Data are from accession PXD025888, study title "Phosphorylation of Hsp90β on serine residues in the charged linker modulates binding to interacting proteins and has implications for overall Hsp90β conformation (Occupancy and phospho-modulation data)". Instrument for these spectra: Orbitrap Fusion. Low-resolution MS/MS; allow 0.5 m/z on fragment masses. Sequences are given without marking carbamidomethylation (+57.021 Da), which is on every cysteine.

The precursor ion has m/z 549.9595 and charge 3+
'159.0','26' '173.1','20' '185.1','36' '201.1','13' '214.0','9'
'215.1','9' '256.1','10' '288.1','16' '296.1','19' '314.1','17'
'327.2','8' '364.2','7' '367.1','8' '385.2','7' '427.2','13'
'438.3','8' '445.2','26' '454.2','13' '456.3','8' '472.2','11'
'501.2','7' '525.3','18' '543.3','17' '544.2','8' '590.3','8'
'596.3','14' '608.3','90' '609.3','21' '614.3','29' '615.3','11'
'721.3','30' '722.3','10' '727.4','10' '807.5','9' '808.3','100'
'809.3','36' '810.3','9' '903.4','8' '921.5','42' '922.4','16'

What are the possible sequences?
SAELAAALLSIYMER[Label:13C(6)15N(4)] (confident)

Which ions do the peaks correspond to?
- 159.0: b2+
- 185.1: y1+
- 201.1: b4++
- 288.1: b3+
- 296.1: y2-H2O+
- 314.1: y2+
- 364.2: b8++
- 427.2: y3-H2O+
- 445.2: y3+
- 454.2: b5-H2O+
- 472.2: b5+
- 525.3: b6-H2O+
- 543.3: b6+
- 544.2: b6+ 13C
- 590.3: y4-H2O+
- 596.3: b7-H2O+
- 608.3: y4+
- 609.3: y4+ 13C
- 614.3: b7+
- 615.3: b7+ 13C
- 721.3: y5+
- 722.3: y5+ 13C
- 727.4: b8+
- 808.3: y6+
- 809.3: y6+ 13C
- 903.4: y7-H2O+
- 921.5: y7+
- 922.4: y7+ 13C